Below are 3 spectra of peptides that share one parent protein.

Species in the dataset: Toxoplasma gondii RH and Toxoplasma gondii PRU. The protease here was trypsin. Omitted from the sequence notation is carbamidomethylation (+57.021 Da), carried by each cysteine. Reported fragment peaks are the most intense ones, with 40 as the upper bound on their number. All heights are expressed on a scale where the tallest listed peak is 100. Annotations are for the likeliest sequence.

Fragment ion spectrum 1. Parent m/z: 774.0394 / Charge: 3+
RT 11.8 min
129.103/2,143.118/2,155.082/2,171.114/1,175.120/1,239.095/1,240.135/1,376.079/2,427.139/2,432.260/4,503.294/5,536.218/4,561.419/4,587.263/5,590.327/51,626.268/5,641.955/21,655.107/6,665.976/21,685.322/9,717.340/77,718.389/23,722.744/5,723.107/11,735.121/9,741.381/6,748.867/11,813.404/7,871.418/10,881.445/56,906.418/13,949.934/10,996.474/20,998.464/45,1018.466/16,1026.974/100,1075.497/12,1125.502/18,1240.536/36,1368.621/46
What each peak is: 175.120 y1, 432.260 y4, 503.294 y5, 590.327 y6, 718.389 y7, 881.445 y8, 996.474 y9, 1125.502 y10, 1240.536 y11, 1368.621 y12, 748.867 y13++, 813.404 y14++, 906.418 y16++, 949.934 y17++, 998.464 y18++, 1026.974 y19++, 1075.497 y20++, 717.340 y20+++, 171.114 b2, 1018.466 y19-NH3++, 143.118 a2, 155.082 internal PG
Best candidate: VAPGPSADEKKDEDYQSAGSLR (99%)

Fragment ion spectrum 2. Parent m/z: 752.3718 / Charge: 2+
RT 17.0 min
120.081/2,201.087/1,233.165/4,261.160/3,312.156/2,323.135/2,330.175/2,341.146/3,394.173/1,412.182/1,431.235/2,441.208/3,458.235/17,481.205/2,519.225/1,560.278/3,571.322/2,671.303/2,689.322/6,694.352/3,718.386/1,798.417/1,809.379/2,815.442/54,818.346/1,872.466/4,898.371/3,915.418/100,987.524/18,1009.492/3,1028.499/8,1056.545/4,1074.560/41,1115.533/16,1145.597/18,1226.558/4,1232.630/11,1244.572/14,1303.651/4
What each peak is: 458.235 y4, 571.322 y5, 718.386 y6, 815.442 y7, 987.524 y9, 1074.560 y10, 1145.597 y11, 1232.630 y12, 1303.651 y13, 201.087 b2, 689.322 b8, 441.208 y4-NH3, 798.417 y7-NH3, 1056.545 y10-H2O, 341.146 b4-H2O, 412.182 b5-H2O, 671.303 b8-H2O, 915.418 b10-H2O, 1028.499 b11-H2O, 233.165 internal FI-CO, 261.160 internal FI, 120.081 immonium F
Best candidate: EAASASATPFIPEGR (90%)

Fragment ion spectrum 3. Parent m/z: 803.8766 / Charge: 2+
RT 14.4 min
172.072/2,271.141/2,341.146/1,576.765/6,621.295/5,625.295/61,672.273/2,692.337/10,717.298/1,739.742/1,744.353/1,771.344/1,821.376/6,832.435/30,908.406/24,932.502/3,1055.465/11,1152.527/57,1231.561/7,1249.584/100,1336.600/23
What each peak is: 621.295 y6, 692.337 y7, 821.376 y8, 908.406 y9, 1055.465 y10, 1152.527 y11, 576.765 y11++, 1249.584 y12, 625.295 y12++, 1336.600 y13, 172.072 b2, 271.141 b3, 1231.561 y12-H2O, 341.146 b4-NH3
Best candidate: GNVSPPFSEASSSGQR (99%)

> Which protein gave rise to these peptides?
AP2 domain transcription factor AP2XI-4 (BN1205_100890, B6K9N0, Toxoplasma gondii).